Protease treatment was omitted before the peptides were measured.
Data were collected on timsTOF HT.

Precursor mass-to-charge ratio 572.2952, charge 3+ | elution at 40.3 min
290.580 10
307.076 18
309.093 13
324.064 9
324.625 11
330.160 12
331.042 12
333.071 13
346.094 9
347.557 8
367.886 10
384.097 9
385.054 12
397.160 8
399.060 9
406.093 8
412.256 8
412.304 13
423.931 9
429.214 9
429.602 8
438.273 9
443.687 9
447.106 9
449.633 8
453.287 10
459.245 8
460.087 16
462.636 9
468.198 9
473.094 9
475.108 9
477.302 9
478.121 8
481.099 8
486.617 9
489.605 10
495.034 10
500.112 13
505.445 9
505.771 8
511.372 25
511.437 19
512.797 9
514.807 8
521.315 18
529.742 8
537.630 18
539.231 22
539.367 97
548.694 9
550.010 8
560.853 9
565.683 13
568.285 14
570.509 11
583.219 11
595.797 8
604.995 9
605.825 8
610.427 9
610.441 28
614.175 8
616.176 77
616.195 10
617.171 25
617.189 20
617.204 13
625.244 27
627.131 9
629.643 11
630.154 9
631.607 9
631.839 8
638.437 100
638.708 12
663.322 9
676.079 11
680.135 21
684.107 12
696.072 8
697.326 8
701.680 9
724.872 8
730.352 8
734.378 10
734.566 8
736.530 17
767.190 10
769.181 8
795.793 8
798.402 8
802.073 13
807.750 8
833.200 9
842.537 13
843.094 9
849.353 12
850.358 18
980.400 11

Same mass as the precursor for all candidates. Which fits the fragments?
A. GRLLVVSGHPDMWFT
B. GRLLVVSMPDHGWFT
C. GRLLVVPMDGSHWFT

GRLLVVPMDGSHWFT, option C. For the b and y ions, the match counts are 6 for A, 6 for B and 8 for C.

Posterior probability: 0.99
Annotation:
- a5, 511.37
- y9^2, 539.23
- b5, 539.37
- a6, 610.44
- b12^2, 631.84
- b6, 638.44
- b13^2, 724.87
- b14^2, 798.40
- y7, 849.35
- y8, 980.40